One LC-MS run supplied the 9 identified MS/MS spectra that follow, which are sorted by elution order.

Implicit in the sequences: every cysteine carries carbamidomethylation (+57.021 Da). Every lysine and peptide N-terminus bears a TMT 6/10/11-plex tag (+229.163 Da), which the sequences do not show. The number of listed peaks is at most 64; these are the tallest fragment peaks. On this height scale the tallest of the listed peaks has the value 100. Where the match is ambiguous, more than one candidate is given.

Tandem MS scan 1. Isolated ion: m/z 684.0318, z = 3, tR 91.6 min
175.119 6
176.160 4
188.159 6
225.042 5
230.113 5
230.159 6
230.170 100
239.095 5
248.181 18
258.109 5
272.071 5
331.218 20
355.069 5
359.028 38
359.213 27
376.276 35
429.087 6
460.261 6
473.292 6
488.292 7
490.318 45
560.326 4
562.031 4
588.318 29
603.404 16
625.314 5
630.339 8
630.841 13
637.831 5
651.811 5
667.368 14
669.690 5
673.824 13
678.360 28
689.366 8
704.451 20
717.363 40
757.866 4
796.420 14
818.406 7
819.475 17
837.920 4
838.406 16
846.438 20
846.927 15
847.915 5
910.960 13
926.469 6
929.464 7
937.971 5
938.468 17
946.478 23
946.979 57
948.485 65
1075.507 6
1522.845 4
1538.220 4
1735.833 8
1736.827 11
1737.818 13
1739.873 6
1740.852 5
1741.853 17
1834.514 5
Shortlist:
* ETQETQERDTLNK (confidence 99%)
Explained peaks:
376.276 y1 +K
490.318 y2 +N
603.404 y3 +L
704.451 y4 +T
819.475 y5 +D
488.292 y6++ +R
667.368 y9++ +TQE
846.438 y12++ +TQE
359.213 b1 +E
460.261 b2 +T
588.318 b3 +Q
717.363 b4 +E
818.406 b5 +T
946.478 b6 +Q
1075.507 b7 +E
673.824 b9++ +RD
837.920 b12++ +TLN
473.292 y2-NH3
331.218 a1
560.326 a3
689.366 a4
678.360 parent-NH3+++
230.113 int(TQ)
258.109 int(QE)
230.170 whole tag

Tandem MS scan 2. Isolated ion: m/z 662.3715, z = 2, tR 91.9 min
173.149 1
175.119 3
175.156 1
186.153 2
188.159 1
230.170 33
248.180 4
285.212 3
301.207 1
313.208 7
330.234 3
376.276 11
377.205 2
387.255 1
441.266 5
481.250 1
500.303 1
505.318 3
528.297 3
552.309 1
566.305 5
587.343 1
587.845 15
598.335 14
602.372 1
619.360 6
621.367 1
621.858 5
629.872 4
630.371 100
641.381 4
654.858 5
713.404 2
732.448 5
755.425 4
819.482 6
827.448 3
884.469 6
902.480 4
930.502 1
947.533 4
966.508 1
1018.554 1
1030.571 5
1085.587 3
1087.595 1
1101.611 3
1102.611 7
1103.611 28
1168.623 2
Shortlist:
* M(+15.99)QSLNEK (confidence 90%)
Explained peaks:
376.276 y1 +K
505.318 y2 +E
619.360 y3 +N
732.448 y4 +L
819.482 y5 +S
947.533 y6 +Q
377.205 b1 +M(+15.99)
930.502 y6-NH3
441.266 b2-CH4SO
528.297 b3-CH4SO
641.381 b4-CH4SO
755.425 b5-CH4SO
884.469 b6-CH4SO
630.371 parent-CH4SO++
230.170 whole tag

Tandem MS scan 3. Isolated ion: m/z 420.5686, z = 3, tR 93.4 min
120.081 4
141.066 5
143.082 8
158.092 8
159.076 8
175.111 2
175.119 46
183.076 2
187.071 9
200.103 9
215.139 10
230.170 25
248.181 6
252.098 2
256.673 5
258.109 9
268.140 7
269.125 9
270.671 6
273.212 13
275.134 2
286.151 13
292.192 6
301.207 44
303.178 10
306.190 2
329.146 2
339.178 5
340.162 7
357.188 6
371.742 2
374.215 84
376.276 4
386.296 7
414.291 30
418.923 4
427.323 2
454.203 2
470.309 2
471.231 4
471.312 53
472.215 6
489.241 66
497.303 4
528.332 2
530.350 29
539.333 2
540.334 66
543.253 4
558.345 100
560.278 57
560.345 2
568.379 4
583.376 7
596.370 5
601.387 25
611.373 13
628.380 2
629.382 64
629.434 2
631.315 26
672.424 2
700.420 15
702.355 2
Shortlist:
* ALGSAAADAQR (confidence 99%)
Explained peaks:
175.119 y1 +R
303.178 y2 +Q
374.215 y3 +A
489.241 y4 +D
560.278 y5 +A
631.315 y6 +A
702.355 y7 +A
301.207 b1 +A
414.291 b2 +L
471.312 b3 +G
558.345 b4 +S
629.382 b5 +A
700.420 b6 +A
158.092 y1-NH3
286.151 y2-NH3
357.188 y3-NH3
471.231 y4-H2O
472.215 y4-NH3
543.253 y5-NH3
540.334 b4-H2O
611.373 b5-H2O
273.212 a1
386.296 a2
530.350 a4
601.387 a5
672.424 a6
141.066 int(SA-H2O)
143.082 int(AA)
159.076 int(SA)
187.071 int(AD)
200.103 int(AQ)
258.109 int(AAD)
329.146 int(AAAD)
230.170 whole tag

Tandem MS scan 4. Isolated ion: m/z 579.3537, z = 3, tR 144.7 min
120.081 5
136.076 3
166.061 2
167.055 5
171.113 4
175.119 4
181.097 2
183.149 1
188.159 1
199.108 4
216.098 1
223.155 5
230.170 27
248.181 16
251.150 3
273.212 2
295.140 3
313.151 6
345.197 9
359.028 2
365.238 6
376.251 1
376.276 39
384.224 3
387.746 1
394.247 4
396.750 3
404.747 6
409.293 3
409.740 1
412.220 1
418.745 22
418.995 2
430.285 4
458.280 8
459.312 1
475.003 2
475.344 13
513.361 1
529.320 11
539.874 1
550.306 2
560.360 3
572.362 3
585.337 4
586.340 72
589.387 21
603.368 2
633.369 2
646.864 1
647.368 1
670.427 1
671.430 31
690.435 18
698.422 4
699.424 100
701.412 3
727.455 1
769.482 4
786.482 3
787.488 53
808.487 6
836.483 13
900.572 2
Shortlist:
* DIAGIHLPTNVK (confidence 99%)
Explained peaks:
376.276 y1 +K
475.344 y2 +V
589.387 y3 +N
690.435 y4 +T
787.488 y5 +P
394.247 y5++
900.572 y6 +L
345.197 b1 +D
458.280 b2 +I
529.320 b3 +A
586.340 b4 +G
699.424 b5 +I
836.483 b6 +H
418.745 b6++
572.362 y3-NH3
769.482 y5-H2O
409.740 b6-H2O++
430.285 a2
671.430 a5
808.487 a6
171.113 int(GI)
181.097 int(PT-H2O)
199.108 int(PT)
216.098 int(TN)
223.155 int(IH-CO)
251.150 int(IH)
295.140 int(PTN-H2O)
313.151 int(PTN)
412.220 int(PTNV)
230.170 whole tag

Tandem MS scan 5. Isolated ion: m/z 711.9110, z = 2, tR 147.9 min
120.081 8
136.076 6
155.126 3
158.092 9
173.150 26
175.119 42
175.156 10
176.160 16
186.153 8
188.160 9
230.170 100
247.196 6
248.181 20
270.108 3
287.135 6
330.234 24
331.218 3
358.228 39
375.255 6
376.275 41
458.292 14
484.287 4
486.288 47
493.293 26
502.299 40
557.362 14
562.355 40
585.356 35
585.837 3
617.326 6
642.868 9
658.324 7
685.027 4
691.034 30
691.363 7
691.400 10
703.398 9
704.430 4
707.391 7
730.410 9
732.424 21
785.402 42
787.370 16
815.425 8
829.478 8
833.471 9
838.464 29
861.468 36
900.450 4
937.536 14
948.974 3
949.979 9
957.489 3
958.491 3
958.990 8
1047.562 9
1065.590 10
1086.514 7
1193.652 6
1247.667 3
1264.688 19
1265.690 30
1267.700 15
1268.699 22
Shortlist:
* QQVFEWK (confidence 99%)
Explained peaks:
376.275 y1 +K
562.355 y2 +W
691.400 y3 +E
838.464 y4 +F
937.536 y5 +V
1065.590 y6 +Q
358.228 b1 +Q
486.288 b2 +Q
585.356 b3 +V
732.424 b4 +F
861.468 b5 +E
330.234 a1
458.292 a2
557.362 a3
704.430 a4
833.471 a5
703.398 parent-NH3++
120.081 immonium F
230.170 whole tag

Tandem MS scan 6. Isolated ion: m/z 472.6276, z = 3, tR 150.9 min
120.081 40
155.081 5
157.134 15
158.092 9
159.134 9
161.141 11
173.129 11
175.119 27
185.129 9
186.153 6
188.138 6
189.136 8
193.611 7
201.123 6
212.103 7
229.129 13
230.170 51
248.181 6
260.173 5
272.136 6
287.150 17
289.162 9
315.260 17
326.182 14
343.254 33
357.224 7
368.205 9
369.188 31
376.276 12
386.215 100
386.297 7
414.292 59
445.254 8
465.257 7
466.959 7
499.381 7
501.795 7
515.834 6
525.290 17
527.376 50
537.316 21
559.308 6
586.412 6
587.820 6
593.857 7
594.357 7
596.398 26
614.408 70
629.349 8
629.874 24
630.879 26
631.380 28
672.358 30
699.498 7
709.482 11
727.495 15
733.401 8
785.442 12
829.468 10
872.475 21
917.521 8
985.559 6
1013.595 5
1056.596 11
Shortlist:
* LALSLFRPGGR (confidence 99%)
Explained peaks:
175.119 y1 +R
289.162 y3 +GG
386.215 y4 +P
193.611 y4++
445.254 y8++
501.795 y9++ +L
537.316 y10++ +A
343.254 b1 +L
414.292 b2 +A
527.376 b3 +L
614.408 b4 +S
727.495 b5 +L
515.834 b7++ +FR
158.092 y1-NH3
272.136 y3-NH3
368.205 y4-H2O
369.188 y4-NH3
525.290 y5-NH3
672.358 y6-NH3
785.442 y7-NH3
872.475 y8-NH3
985.559 y9-NH3
1056.596 y10-NH3
596.398 b4-H2O
709.482 b5-H2O
315.260 a1
386.297 a2
499.381 a3
586.412 a4
699.498 a5
155.081 int(PG)
157.134 int(AL-CO)
173.129 int(LS-CO)
185.129 int(AL)
201.123 int(LS)
212.103 int(PGG)
120.081 immonium F
230.170 whole tag

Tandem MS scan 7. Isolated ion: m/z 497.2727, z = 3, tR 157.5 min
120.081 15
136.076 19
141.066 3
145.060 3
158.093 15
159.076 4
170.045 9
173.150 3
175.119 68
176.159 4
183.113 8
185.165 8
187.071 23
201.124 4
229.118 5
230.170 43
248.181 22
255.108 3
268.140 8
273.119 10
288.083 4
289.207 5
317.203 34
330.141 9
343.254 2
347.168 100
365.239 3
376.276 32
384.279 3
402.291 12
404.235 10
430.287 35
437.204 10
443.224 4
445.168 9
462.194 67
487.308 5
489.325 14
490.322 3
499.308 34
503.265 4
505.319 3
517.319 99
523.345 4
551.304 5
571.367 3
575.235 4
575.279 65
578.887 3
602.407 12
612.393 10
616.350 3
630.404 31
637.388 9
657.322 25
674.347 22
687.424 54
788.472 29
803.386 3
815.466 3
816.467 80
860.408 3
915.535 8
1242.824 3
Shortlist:
* SLSLGEVLDGDR (confidence 99%)
Explained peaks:
175.119 y1 +R
347.168 y3 +GD
462.194 y4 +D
575.279 y5 +L
674.347 y6 +V
803.386 y7 +E
860.408 y8 +G
317.203 b1 +S
430.287 b2 +L
517.319 b3 +S
630.404 b4 +L
687.424 b5 +G
816.467 b6 +E
915.535 b7 +V
158.093 y1-NH3
273.119 y2-NH3
330.141 y3-NH3
445.168 y4-NH3
657.322 y6-NH3
499.308 b3-H2O
612.393 b4-H2O
289.207 a1
402.291 a2
489.325 a3
602.407 a4
788.472 a6
159.076 int(GE-CO)
183.113 int(LS-H2O)
187.071 int(GE)
201.124 int(LS)
229.118 int(EV)
288.083 int(DGD)
230.170 whole tag

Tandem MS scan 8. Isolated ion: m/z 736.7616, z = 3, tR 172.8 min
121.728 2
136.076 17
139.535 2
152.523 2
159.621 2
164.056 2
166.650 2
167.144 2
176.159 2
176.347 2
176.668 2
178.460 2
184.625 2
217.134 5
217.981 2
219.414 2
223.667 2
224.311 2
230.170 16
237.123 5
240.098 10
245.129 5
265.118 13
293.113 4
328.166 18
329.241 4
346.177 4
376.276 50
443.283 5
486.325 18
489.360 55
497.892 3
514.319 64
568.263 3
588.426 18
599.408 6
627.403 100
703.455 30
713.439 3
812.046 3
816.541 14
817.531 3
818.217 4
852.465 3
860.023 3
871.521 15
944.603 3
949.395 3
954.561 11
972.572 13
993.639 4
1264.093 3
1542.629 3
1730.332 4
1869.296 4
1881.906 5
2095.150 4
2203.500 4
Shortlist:
* VNAIPFTYEQLDVLK (confidence 99%)
Explained peaks:
376.276 y1 +K
489.360 y2 +L
588.426 y3 +V
703.455 y4 +D
816.541 y5 +L
944.603 y6 +Q
329.241 b1 +V
443.283 b2 +N
514.319 b3 +A
627.403 b4 +I
871.521 b6 +PF
972.572 b7 +T
954.561 b7-H2O
486.325 a3
599.408 a4
217.134 int(PF-CO)
237.123 int(TY-CO)
245.129 int(PF)
265.118 int(TY)
293.113 int(YE)
328.166 int(PFT-H2O)
346.177 int(PFT)
136.076 immonium Y
230.170 whole tag

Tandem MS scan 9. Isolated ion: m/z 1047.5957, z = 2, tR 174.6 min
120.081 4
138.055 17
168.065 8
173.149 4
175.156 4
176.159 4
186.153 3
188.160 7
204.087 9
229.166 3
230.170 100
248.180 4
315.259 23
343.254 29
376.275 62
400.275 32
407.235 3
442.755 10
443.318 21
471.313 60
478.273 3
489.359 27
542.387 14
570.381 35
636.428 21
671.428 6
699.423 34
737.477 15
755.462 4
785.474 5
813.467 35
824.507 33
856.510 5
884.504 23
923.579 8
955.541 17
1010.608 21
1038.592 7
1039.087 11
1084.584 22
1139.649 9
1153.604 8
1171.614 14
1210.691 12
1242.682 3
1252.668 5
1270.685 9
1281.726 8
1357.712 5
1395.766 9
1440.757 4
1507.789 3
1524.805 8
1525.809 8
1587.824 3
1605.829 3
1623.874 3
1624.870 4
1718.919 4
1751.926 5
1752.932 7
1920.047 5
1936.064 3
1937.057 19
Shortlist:
* LGAVENAAESVSTFLK (confidence 99%)
Explained peaks:
376.275 y1 +K
489.359 y2 +L
636.428 y3 +F
737.477 y4 +T
824.507 y5 +S
923.579 y6 +V
1010.608 y7 +S
1139.649 y8 +E
1210.691 y9 +A
1281.726 y10 +A
1395.766 y11 +N
1524.805 y12 +E
1623.874 y13 +V
1751.926 y15 +GA
343.254 b1 +L
400.275 b2 +G
471.313 b3 +A
570.381 b4 +V
699.423 b5 +E
813.467 b6 +N
884.504 b7 +A
955.541 b8 +A
1084.584 b9 +E
1171.614 b10 +S
1270.685 b11 +V
1357.712 b12 +S
1605.829 b14 +TF
1718.919 b15 +L
1507.789 y12-NH3
1153.604 b10-H2O
1252.668 b11-H2O
1440.757 b13-H2O
1587.824 b14-H2O
315.259 a1
443.318 a3
542.387 a4
671.428 a5
785.474 a6
856.510 a7
1242.682 a11
1038.592 parent-H2O++
1039.087 parent-NH3++
120.081 immonium F
230.170 whole tag
1525.809 y12 isotope
1624.870 y13 isotope
1752.932 y15 isotope

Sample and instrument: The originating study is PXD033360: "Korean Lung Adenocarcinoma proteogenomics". Source species: Homo sapiens. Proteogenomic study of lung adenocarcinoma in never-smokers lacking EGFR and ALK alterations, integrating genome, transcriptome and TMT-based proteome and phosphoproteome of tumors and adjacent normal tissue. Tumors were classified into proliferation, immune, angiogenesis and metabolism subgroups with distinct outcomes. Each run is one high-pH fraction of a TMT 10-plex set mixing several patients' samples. Experimental condition: material: lung tissue; clinical group: never-smoker lung adenocarcinoma without EGFR or ALK alteration; extract: tryptic peptides, high-pH reversed-phase fraction, global proteome; fraction: 11. The protease here was trypsin. The instrument was Q Exactive, and the fragmentation method was HCD.